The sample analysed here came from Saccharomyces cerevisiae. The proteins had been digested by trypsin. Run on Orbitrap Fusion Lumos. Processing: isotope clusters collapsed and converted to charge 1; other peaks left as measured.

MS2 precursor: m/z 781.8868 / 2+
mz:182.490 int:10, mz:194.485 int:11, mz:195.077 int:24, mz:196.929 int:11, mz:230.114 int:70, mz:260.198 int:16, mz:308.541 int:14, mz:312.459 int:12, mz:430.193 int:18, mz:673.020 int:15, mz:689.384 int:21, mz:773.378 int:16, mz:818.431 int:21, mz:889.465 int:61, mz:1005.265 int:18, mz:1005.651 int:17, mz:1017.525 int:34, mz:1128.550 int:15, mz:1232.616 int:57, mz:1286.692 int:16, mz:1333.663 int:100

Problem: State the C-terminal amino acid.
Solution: Lysine (K)

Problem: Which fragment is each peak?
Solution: [(260.198, "y2"), (689.384, "y6"), (818.431, "y7"), (889.465, "y8"), (1017.525, "y9"), (1232.616, "y11"), (1333.663, "y12"), (230.114, "b2"), (1128.550, "y10-NH3"), (773.378, "parent-NH3++"), (430.193, "internal NSEV")]

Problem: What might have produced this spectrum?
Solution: TQTSQQAENSEVIK [high]

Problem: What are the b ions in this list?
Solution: b2.

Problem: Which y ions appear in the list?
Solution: y2, y6, y7, y8, y9, y11 and y12.